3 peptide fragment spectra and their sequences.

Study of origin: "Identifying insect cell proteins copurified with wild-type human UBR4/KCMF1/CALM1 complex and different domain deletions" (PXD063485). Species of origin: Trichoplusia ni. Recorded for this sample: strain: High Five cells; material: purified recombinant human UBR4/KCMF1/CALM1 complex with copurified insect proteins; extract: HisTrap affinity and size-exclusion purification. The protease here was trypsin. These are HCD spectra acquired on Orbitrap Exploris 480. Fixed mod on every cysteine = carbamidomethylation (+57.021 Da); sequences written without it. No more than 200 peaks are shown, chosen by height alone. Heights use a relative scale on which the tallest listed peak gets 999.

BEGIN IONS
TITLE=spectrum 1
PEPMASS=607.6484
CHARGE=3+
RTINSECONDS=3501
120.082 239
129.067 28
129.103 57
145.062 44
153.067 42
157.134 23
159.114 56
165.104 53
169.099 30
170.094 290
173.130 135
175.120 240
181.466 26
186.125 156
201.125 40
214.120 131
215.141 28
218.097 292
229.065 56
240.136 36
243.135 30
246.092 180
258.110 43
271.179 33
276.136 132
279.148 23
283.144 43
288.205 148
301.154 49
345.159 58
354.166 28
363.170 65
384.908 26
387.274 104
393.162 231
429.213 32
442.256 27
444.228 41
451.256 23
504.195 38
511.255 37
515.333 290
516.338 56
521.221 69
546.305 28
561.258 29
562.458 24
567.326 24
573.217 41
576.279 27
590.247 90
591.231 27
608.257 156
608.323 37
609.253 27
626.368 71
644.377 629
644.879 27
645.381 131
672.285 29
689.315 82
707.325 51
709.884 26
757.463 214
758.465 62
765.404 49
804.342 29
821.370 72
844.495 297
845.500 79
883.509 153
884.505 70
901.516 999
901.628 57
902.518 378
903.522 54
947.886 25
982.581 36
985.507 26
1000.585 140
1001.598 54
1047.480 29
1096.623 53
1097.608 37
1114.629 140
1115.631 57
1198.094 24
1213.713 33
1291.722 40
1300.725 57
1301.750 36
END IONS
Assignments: immonium F = 120.082; GS internal = 145.062; SL-CO internal = 173.130; y_1 = 175.120; VN-CO internal = 186.125; SL internal = 201.125; VN internal = 214.120; LE-CO internal = 215.141; a_2 = 218.097; b_2-NH3 = 229.065; LE internal = 243.135; b_2 = 246.092; EQ internal = 258.110; y_2-NH3 = 271.179; FQ internal = 276.136; SVN-H2O internal = 283.144; y_2 = 288.205; SVN internal = 301.154; FQS-H2O internal = 345.159; FQS internal = 363.170; y_3 = 387.274; b_3 = 393.162; QSVN internal = 429.213; y_8-H2O++ = 442.256; b_4-NH3 = 504.195; y_4 = 515.333; y_4 isotope = 516.338; b_4 = 521.221; b_5-H2O = 590.247; b_5-NH3 = 591.231; y_5-H2O = 626.368; y_5 = 644.377; y_5 isotope = 645.381; b_6-H2O = 689.315; b_6 = 707.325; y_6 = 757.463; y_6 isotope = 758.465; b_7-NH3 = 804.342; b_7 = 821.370; y_7 = 844.495; y_7 isotope = 845.500; y_8-H2O = 883.509; y_8-H2O isotope = 884.505; y_8 = 901.516; y_8 isotope = 902.518; y_8 2nd isotope = 903.522; y_9-H2O = 982.581; y_9 = 1000.585; y_10-H2O = 1096.623; y_10-NH3 = 1097.608; y_10 = 1114.629; y_10 isotope = 1115.631; y_12 = 1300.725
Peptide call: NMFQSVNVGSLEQVIR, firm

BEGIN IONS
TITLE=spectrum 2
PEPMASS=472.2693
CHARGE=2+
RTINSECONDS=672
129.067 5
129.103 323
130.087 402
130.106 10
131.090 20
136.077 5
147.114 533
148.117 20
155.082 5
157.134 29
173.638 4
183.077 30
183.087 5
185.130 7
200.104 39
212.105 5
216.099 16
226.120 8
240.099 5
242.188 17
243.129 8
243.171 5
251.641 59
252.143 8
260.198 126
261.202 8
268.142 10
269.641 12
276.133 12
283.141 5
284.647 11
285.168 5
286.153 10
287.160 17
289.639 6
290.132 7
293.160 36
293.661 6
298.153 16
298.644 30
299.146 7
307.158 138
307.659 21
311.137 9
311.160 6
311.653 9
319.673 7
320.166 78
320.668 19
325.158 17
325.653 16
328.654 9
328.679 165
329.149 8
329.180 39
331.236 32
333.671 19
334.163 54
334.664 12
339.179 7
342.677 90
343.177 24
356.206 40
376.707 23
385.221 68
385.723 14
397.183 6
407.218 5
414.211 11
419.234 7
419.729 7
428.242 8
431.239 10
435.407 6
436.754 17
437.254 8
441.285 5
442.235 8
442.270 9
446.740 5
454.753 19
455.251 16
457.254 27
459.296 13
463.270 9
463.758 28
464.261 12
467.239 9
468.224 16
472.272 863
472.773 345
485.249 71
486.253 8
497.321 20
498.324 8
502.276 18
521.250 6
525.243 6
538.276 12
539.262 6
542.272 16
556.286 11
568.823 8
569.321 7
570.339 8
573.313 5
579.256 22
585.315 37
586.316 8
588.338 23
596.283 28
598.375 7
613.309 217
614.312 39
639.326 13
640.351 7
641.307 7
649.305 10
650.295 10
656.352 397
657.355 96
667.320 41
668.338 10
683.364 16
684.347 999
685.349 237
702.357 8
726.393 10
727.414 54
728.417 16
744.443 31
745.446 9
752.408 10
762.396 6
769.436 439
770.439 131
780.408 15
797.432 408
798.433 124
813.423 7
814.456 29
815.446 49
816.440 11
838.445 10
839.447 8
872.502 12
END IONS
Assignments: y_1-H2O = 129.103; y_1-NH3 = 130.087; y_1-H2O isotope = 130.106; y_1-NH3 isotope = 131.090; y_1 = 147.114; y_1 isotope = 148.117; AI-CO internal = 157.134; b_2-NH3 = 183.077; AI internal = 185.130; b_2 = 200.104; y_2-H2O = 242.188; b_4++ = 243.129; y_2-NH3 = 243.171; y_2 = 260.198; y_2 isotope = 261.202; RE-H2O internal = 268.142; QR internal = 285.168; RE internal = 286.153; b_5-H2O++ = 298.153; b_5-NH3++ = 298.644; b_5-NH3++ isotope = 299.146; b_5++ = 307.158; b_5++ isotope = 307.659; EQA-H2O internal = 311.137; EQA internal = 329.149; y_3 = 331.236; b_6-H2O++ = 333.671; b_6-NH3++ = 334.163; b_6-NH3++ isotope = 334.664; b_3-NH3 = 339.179; b_6++ = 342.677; b_6++ isotope = 343.177; b_3 = 356.206; QRE internal = 414.211; y_7-NH3++ = 428.242; y_7++ = 436.754; y_7++ isotope = 437.254; y_4-H2O = 441.285; EQAI internal = 442.235; y_4-NH3 = 442.270; a_4 = 457.254; y_4 = 459.296; prec-H2O++ = 463.270; prec-NH3++ = 463.758; prec-NH3++ isotope = 464.261; b_4-H2O = 467.239; b_4-NH3 = 468.224; prec++ = 472.272; prec++ isotope = 472.773; b_4 = 485.249; b_4 isotope = 486.253; QREQ internal = 542.272; a_5 = 585.315; a_5 isotope = 586.316; y_5 = 588.338; b_5-NH3 = 596.283; b_5 = 613.309; b_5 isotope = 614.312; a_6 = 656.352; a_6 isotope = 657.355; b_6-NH3 = 667.320; b_6 = 684.347; b_6 isotope = 685.349; y_6-NH3 = 727.414; y_6-NH3 isotope = 728.417; y_6 = 744.443; y_6 isotope = 745.446; a_7 = 769.436; a_7 isotope = 770.439; b_7-NH3 = 780.408; b_7 = 797.432; b_7 isotope = 798.433; y_7 = 872.502
Peptide call: AQREQAIK, firm

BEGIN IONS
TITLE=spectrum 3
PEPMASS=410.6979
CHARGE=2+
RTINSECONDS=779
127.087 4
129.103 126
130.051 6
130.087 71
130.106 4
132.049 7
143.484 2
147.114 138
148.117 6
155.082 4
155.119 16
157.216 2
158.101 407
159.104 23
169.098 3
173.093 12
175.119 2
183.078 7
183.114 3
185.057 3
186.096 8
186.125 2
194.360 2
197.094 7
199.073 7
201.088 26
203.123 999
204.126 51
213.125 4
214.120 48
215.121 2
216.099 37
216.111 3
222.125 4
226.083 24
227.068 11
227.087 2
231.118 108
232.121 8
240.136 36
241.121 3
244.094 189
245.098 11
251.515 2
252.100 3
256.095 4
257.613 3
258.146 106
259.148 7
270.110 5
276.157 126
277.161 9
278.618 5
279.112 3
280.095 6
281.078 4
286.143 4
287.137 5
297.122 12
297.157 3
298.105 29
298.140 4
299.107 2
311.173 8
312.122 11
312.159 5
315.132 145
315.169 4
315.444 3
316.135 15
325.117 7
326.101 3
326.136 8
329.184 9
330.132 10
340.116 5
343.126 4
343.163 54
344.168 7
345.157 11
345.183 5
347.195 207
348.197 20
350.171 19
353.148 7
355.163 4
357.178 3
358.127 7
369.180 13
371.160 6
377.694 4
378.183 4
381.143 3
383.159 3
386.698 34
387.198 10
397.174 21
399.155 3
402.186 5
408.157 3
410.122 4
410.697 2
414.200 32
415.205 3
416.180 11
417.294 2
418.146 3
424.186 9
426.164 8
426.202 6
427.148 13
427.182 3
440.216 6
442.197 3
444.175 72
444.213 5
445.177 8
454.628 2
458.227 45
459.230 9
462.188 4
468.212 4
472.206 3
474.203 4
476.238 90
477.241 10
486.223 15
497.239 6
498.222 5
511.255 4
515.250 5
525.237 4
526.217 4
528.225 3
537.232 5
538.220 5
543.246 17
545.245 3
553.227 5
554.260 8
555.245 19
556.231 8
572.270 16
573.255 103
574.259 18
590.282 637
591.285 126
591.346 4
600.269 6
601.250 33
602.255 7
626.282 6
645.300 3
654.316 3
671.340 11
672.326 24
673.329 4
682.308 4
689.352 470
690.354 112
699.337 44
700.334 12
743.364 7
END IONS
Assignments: y_1-H2O = 129.103; y_1-NH3 = 130.087; y_1-H2O isotope = 130.106; y_1 = 147.114; y_1 isotope = 148.117; EA-CO internal = 173.093; EA-H2O internal = 183.078; VN-CO internal = 186.125; EA internal = 201.088; a_2 = 203.123; a_2 isotope = 204.126; VN internal = 214.120; VN internal isotope = 215.121; NE-CO internal = 216.099; NE-H2O internal = 226.083; NE-H2O internal isotope = 227.087; b_2 = 231.118; b_2 isotope = 232.121; NE internal = 244.094; NE internal isotope = 245.098; y_2-H2O = 258.146; y_2-H2O isotope = 259.148; y_2 = 276.157; y_2 isotope = 277.161; NEA-H2O internal = 297.122; EAE-H2O internal = 312.122; NEA internal = 315.132; NEA internal isotope = 316.135; y_3-H2O = 329.184; EAE internal = 330.132; VNE internal = 343.163; VNE internal isotope = 344.168; b_3 = 345.157; y_6++ = 345.183; y_3 = 347.195; y_3 isotope = 348.197; prec-NH3++ = 402.186; prec++ = 410.697; VNEA internal = 414.200; VNEA internal isotope = 415.205; NEAE internal = 444.175; NEAE internal isotope = 445.177; y_4-H2O = 458.227; y_4-H2O isotope = 459.230; b_4 = 474.203; y_4 = 476.238; y_4 isotope = 477.241; b_5 = 545.245; y_5-H2O = 572.270; y_5-NH3 = 573.255; y_5-NH3 isotope = 574.259; y_5 = 590.282; y_5 isotope = 591.285; y_6-H2O = 671.340; y_6-NH3 = 672.326; y_6-NH3 isotope = 673.329; y_6 = 689.352; y_6 isotope = 690.354
Peptide call: MVNEAEK, firm